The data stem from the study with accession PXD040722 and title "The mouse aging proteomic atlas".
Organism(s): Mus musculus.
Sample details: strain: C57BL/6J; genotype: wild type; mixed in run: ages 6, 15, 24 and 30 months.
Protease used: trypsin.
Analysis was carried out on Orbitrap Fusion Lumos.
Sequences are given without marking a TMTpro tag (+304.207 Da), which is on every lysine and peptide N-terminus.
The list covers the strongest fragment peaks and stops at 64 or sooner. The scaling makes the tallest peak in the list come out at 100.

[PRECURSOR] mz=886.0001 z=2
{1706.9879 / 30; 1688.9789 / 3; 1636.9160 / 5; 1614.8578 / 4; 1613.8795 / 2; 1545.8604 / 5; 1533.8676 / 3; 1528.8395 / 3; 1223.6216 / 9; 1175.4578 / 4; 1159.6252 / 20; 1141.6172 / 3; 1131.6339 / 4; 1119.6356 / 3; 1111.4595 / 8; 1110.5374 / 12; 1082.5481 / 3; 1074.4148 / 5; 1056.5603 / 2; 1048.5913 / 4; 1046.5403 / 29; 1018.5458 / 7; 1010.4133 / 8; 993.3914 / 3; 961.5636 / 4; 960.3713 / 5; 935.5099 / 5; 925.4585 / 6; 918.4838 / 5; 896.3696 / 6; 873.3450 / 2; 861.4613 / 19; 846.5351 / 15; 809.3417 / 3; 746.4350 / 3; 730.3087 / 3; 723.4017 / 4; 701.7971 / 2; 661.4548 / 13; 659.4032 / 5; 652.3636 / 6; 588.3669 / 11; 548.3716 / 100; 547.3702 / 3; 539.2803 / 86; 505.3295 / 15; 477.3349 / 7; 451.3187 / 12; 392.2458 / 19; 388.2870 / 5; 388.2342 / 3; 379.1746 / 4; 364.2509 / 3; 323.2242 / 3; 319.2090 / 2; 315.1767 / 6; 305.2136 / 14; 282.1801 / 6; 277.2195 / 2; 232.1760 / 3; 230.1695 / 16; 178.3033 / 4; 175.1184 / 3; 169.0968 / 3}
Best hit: SLM[Oxidation]ASDGQLPK
Certainty: 0.99
Formula: C64[13C]14H133N15[15N]4O24S
Theoretical neutral mass: 1769.9843 Da
Error: +0.8 ppm
Explained intensity: 56%
Backbone bonds with an ion: 9 of 10
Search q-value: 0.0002
Source protein: Sarcospan (Sspn, Q62147)
Organism: Mus musculus
Neutral mass: 1769.986 Da
Stretches of unproven order: G7-Q8
Peak annotations:
{1706.9879 / 30 (?); 1688.9789 / 3 (?); 1636.9160 / 5 (?); 1614.8578 / 4 (?); 1613.8795 / 2 (?); 1545.8604 / 5 (?); 1533.8676 / 3 (?); 1528.8395 / 3 (?); 1223.6216 / 9 (b9); 1175.4578 / 4 (?); 1159.6252 / 20 (b9-CH4SO); 1141.6172 / 3 (?); 1131.6339 / 4 (?); 1119.6356 / 3 (y8); 1111.4595 / 8 (?); 1110.5374 / 12 (b8); 1082.5481 / 3 (a8); 1074.4148 / 5 (?); 1056.5603 / 2 (?); 1048.5913 / 4 (y7); 1046.5403 / 29 (b8-CH4SO); 1018.5458 / 7 (?); 1010.4133 / 8 (?); 993.3914 / 3 (?); 961.5636 / 4 (y6); 960.3713 / 5 (?); 935.5099 / 5 (?); 925.4585 / 6 (b6); 918.4838 / 5 (b7-CH4SO); 896.3696 / 6 (?); 873.3450 / 2 (?); 861.4613 / 19 (b6-CH4SO); 846.5351 / 15 (y5); 809.3417 / 3 (?); 746.4350 / 3 (b5-CH4SO); 730.3087 / 3 (?); 723.4017 / 4 (b4); 701.7971 / 2 (?); 661.4548 / 13 (y3); 659.4032 / 5 (b4-CH4SO); 652.3636 / 6 (b3); 588.3669 / 11 (b3-CH4SO); 548.3716 / 100 (y2); 547.3702 / 3 (?); 539.2803 / 86 (?); 505.3295 / 15 (b2); 477.3349 / 7 (a2); 451.3187 / 12 (y1); 392.2458 / 19 (b1); 388.2870 / 5 (?); 388.2342 / 3 (?); 379.1746 / 4 (?); 364.2509 / 3 (a1); 323.2242 / 3 (?); 319.2090 / 2 (?); 315.1767 / 6 (?); 305.2136 / 14 (whole tag); 282.1801 / 6 (?); 277.2195 / 2 (?); 232.1760 / 3 (?); 230.1695 / 16 (?); 178.3033 / 4 (?); 175.1184 / 3 (?); 169.0968 / 3 (?)}